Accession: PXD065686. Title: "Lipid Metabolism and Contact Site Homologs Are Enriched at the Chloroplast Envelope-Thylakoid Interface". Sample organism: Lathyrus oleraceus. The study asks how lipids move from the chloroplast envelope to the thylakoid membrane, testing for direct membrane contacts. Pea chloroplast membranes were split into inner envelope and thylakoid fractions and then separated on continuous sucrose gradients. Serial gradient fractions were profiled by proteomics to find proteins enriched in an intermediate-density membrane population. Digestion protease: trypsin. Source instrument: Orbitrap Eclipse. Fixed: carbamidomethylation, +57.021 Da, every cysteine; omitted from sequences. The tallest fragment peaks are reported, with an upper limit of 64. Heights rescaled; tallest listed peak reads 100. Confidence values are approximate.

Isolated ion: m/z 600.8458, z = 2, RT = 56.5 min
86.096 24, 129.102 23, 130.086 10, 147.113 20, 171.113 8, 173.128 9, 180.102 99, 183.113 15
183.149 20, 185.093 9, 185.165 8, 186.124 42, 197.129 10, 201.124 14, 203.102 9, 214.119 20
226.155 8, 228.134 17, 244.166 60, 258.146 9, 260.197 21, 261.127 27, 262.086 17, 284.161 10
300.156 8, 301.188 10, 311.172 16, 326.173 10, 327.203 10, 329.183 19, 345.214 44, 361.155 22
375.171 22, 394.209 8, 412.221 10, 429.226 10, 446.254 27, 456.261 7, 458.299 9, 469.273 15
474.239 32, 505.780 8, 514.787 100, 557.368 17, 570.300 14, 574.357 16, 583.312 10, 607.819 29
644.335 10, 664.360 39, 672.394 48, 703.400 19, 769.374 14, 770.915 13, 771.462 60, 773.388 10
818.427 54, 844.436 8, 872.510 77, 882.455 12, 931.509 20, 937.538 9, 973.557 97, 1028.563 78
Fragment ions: y1 +K = 147.11, y2 +P = 244.17, y3 +T = 345.21, y4 +L = 458.30, y5 +V = 557.37, y6 +D = 672.39, y7 +V = 771.46, y8 +T = 872.51, y9 +T = 973.56, b3 +AGV = 228.13, b4 +T = 329.18, y1-H2O = 129.10, y1-NH3 = 130.09, y2-H2O = 226.16, y3-H2O = 327.20, b4-H2O = 311.17, b5-H2O = 412.22, a4 = 301.19, internal GVT = 258.15, imm(L/I) = 86.10
Call: AGVTTVDVLTPK, 99%
Formula: C53H93N13O18 | Theoretical neutral mass: 1199.6762 Da | Precursor error: +0.7 ppm | Explained intensity: 38% | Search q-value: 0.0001 | Precursor neutral mass: 1199.677 Da | Order not shown by the fragments: A1-V3